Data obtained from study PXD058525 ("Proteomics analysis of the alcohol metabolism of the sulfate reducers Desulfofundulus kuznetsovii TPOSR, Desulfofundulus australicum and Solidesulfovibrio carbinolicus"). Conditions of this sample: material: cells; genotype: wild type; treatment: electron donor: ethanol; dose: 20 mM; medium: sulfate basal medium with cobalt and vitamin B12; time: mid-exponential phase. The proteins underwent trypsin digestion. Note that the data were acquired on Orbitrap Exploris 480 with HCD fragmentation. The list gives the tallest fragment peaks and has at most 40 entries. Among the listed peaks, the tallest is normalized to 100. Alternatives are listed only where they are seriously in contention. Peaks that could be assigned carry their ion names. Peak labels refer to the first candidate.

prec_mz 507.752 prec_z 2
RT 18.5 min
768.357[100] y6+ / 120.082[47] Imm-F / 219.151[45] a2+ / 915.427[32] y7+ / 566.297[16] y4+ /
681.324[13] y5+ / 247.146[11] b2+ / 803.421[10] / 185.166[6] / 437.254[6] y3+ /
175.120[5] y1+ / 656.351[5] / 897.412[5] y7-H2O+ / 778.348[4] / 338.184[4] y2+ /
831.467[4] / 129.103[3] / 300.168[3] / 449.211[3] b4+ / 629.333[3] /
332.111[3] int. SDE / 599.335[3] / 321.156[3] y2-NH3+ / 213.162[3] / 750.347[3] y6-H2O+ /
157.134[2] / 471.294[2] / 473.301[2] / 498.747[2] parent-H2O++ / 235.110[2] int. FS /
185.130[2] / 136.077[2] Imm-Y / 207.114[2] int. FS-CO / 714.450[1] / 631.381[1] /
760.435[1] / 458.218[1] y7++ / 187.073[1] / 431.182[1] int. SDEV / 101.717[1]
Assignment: VFSDEVYR (prob. 99%)
Modified residues: none
Calculated mass: 1013.4818 Da
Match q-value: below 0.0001
Protein: Aminotransferase (C3Y92_06710, A0A4V0YQN7)
Measured neutral mass: 1013.489 Da
Order not shown by the fragments: none